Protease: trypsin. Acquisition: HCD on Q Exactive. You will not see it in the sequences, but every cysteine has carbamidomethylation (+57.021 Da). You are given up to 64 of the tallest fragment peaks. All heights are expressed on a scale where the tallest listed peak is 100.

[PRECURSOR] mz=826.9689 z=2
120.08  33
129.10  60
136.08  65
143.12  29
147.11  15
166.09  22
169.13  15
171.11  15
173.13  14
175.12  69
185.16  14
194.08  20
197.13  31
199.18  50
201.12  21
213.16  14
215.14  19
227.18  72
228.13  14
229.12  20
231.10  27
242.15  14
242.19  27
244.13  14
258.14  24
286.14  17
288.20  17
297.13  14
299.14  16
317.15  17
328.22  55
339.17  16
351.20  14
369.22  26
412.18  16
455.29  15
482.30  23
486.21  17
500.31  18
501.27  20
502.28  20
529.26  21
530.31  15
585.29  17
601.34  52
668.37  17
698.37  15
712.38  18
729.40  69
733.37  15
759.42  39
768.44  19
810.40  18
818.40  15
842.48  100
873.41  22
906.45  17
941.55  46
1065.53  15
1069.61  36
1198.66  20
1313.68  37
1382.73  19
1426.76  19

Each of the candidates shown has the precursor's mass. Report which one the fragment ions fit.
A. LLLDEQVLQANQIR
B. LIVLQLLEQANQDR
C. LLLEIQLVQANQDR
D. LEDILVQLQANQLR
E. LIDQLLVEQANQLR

A, i.e. LLLDEQVLQANQIR. How many b and y ions does each candidate match? 14 for A, 3 for B, 4 for C, 7 for D and 7 for E.

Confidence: confident
Assigned peaks: y1 = 175.12 | a2 = 199.18 | b2 = 227.18 | y2 = 288.20 | b4 = 455.29 | y4 = 530.31 | y5 = 601.34 | b6 = 712.38 | y6 = 729.40 | y7 = 842.48 | y8 = 941.55 | y9 = 1069.61 | y10 = 1198.66 | y11 = 1313.68 | y12 = 1426.76